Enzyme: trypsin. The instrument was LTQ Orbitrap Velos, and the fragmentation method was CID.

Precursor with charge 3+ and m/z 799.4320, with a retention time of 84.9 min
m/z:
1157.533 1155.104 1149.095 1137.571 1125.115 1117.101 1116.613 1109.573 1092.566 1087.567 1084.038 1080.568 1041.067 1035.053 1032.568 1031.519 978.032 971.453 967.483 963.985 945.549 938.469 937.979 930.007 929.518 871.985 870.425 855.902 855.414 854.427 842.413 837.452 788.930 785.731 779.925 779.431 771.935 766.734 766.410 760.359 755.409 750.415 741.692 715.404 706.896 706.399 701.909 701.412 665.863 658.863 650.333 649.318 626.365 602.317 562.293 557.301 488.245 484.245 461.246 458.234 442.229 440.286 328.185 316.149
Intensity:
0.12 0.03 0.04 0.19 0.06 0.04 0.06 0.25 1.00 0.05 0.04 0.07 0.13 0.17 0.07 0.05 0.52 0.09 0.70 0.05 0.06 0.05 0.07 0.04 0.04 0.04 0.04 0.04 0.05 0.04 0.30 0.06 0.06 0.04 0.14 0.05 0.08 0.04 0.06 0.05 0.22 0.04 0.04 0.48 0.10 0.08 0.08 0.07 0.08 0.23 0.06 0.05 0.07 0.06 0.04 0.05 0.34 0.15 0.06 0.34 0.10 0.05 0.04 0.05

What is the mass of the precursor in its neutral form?
2395.274 Da, obtained as 3 × (m/z − 1.00728).

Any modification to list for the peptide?
The answer is no.

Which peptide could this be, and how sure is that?
VLDNPDTVLVHILPPRTEAPAE (confident, 99%)

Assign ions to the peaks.
- y3, 316.149
- y8, 870.425
- y9, 967.483
- y9++, 484.245
- y10, 1080.568
- y12++, 665.863
- y14++, 771.935
- y16++, 871.985
- y18++, 978.032
- y19++, 1035.053
- y20++, 1092.566
- y21+++, 766.410
- b3, 328.185
- b4, 442.229
- b8, 854.427
- b11++, 602.317
- b12++, 658.863
- b13++, 715.404
- b19++, 1041.067
- b21++, 1125.115
- b13-H2O++, 706.399
- b13-NH3++, 706.896
- RTEA internal, 458.234